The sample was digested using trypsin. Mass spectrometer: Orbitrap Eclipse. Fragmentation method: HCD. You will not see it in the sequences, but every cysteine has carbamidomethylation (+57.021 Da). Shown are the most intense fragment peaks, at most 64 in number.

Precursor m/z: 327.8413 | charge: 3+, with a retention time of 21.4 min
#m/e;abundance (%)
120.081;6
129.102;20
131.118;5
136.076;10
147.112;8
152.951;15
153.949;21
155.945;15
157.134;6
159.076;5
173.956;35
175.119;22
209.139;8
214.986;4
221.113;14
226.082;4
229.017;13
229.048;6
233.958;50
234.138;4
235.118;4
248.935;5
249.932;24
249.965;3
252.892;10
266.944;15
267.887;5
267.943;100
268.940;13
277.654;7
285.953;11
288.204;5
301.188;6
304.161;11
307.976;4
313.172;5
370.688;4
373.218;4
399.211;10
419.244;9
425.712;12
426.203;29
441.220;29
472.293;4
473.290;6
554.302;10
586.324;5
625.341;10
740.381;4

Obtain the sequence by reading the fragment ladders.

Taking the precursor at m/z 327.8413 with its charge of 3+, we get a neutral mass of 980.502 Da.

y ions, from the C-terminus, starting at water plus a proton (19.018):
y1 175.119: +156.101 = R
y2 304.161: +129.042 = E
y3 441.220: +137.059 = H
y4 554.302: +113.082 = L/I
y5 625.341: +71.039 = A
Beyond the last y ion, up to the whole peptide (MH+): 356.17 = a stretch of undetermined residues

Putting the steps together: {356.17}ALHER. This is not a full sequence. Read L as L or I.

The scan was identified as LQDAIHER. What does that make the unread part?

LQD accounts for the 356.17 gap (calc. 356.170).
Total: 980.504 Da calculated, 980.502 Da from the precursor.

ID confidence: 99%
Matched peaks:
- 426.203: y7-NH3(2+)
- 441.220: y3
- 175.119: y1
- 221.113: y3(2+)
- 425.712: y7-H2O(2+)
- 304.161: y2
- 554.302: y4
- 625.341: y5
- 277.654: y4(2+)
- 313.172: y5(2+)
- 370.688: y6(2+)